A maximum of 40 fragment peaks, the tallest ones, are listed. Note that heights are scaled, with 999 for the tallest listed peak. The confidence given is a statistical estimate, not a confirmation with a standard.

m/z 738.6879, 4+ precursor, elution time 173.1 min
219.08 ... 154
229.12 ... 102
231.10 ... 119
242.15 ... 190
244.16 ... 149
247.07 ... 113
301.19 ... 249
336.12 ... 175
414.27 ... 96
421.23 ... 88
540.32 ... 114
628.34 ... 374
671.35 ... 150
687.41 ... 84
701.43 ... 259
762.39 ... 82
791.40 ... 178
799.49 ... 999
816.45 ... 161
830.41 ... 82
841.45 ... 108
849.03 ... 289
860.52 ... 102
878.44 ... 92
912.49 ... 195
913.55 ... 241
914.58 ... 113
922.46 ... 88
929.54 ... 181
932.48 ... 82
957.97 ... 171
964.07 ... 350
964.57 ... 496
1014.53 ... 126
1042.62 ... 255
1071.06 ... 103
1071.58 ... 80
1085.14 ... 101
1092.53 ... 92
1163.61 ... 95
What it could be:
1) LQQAVMLGALTEVPVPTRFLFILLGPK - confident
Intensity explained: 56%
Bond coverage: 13 of 26
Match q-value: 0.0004
From protein: Electrogenic sodium bicarbonate cotransporter 1 (Slc4a4, O88343)
Residues: 305-331
Taxon: Mus musculus
Observed mass: 2950.722 Da
Order not shown by the fragments: L1-Q2, Q3-V5, L7-G8, P14-V15, P16-L23, P26-K27
Peak assignments:
int EV 229.12
int TE 231.10
b2 242.15
y2 244.16
y3 301.19
y4 414.27
b5 540.32
b6 671.35
y12++ 701.43
y14++ 799.49
b8 841.45
y15++ 849.03
b9 912.49
y16++ 913.55
y17++ 964.07
y17++ 13C 964.57

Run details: Sample species: Mus musculus. Sample conditions: genotype: wild type. For digestion, trypsin was used. The instrument in this experiment was Q Exactive Plus; ions were fragmented by HCD.